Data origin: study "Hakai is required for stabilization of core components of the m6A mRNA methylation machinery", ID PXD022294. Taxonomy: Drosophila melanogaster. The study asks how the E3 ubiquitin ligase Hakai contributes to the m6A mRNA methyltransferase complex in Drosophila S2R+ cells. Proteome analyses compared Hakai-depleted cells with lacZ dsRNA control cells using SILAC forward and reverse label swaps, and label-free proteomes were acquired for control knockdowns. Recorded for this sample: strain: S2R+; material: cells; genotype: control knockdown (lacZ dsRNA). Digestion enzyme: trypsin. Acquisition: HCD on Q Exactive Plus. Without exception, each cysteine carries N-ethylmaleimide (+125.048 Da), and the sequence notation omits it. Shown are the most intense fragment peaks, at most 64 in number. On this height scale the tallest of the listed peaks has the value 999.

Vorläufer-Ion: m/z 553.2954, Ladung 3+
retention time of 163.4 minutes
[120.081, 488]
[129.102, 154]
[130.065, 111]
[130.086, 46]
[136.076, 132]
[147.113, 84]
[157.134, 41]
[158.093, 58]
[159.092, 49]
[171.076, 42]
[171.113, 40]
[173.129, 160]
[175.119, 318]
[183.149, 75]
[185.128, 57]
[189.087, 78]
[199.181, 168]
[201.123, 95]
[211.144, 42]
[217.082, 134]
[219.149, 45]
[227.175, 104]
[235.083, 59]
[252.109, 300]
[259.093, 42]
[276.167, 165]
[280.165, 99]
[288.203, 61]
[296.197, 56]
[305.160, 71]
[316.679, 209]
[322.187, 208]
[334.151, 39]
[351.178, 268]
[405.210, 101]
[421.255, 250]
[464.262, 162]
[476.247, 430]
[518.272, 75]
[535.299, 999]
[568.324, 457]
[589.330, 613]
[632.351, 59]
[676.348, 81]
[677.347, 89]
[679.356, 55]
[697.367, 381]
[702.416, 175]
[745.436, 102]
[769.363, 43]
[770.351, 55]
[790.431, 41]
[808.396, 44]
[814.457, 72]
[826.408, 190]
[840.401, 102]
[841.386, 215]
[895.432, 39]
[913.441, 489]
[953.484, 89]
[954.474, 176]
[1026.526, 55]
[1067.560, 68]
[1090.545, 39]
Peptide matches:
  NHVIAPLSEEFVFR, probability 0.99
Calculated monoisotopic mass: 1656.8624 Da
Cleavages seen: 12 of 13
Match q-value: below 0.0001
Protein match: CAAX prenyl protease 2 (Sras, Q9U1H8)
Position in protein: 152-165
Precursor neutral mass: 1656.864 Da
Order not fixed by the main ion series: N1-H2
Annotated peaks:
  120.081 imm(F)
  157.134 internal IA-CO
  158.093 y1-NH3
  173.129 internal LS-CO
  175.119 y1
  183.149 internal PL-CO
  185.128 internal IA
  189.087 internal SE-CO
  201.123 internal LS
  211.144 internal PL
  217.082 internal SE
  235.083 b2-NH3
  252.109 b2
  259.093 internal EE
  305.160 y2-NH3
  316.679 b6^2
  322.187 y2
  334.151 b3-NH3
  351.178 b3
  421.255 y3
  464.262 b4
  518.272 b5-NH3
  535.299 b5
  568.324 y4
  632.351 b6
  679.356 y5-H2O
  697.367 y5
  745.436 b7
  808.396 y6-H2O
  814.457 b8-H2O
  826.408 y6
  895.432 y7-H2O
  913.441 y7
  1026.526 y8
  1090.545 b10